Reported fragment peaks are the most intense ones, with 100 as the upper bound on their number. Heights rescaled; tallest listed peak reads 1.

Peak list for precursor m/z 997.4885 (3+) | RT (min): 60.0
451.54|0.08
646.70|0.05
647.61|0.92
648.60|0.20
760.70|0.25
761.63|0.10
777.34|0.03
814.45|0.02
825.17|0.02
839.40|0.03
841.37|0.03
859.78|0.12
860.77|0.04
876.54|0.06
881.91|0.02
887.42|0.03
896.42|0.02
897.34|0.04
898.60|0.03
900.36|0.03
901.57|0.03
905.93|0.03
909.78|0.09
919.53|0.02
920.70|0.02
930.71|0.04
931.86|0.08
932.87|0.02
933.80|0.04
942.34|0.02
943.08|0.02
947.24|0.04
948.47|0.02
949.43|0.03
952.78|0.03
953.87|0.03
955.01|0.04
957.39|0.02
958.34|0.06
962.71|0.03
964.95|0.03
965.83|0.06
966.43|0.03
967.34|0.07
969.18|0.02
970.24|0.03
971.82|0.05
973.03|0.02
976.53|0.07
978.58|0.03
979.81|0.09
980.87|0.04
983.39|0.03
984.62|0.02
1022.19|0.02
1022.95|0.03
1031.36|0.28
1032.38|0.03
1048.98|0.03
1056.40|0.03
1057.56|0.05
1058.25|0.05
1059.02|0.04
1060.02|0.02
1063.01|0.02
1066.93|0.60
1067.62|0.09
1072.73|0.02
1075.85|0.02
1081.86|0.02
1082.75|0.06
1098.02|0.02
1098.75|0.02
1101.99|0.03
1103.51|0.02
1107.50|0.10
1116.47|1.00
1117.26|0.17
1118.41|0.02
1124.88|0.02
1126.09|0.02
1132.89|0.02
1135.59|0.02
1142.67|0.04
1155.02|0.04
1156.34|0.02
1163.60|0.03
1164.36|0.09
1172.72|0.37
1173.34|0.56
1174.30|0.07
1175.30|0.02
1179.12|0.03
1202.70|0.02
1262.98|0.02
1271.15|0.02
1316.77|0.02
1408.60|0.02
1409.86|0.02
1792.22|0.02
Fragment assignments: 451.54 (y1) | 647.61 (y3) | 648.60 (y3 isotope) | 760.70 (y4) | 761.63 (y4 isotope) | 859.78 (y5) | 860.77 (y5 isotope) | 930.71 (y6) | 1031.36 (b26(2+)) | 1066.93 (b27(2+)) | 1142.67 (b14) | 1172.72 (b29(2+)) | 1316.77 (b16)
Potential peptides:
1. SGGGSC(cam)GGGGSYSASSSSSAAAAAGAAVLPVK(tmtpro), 65%
Precursor neutral mass: 2989.444 Da

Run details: Source organism: Homo sapiens. The sample: strain: Ramos; material: cells. Proteins were subjected to digestion with trypsin. The technique used to fragment the peptides was CID. Low-resolution MS/MS; allow 0.5 m/z on fragment masses.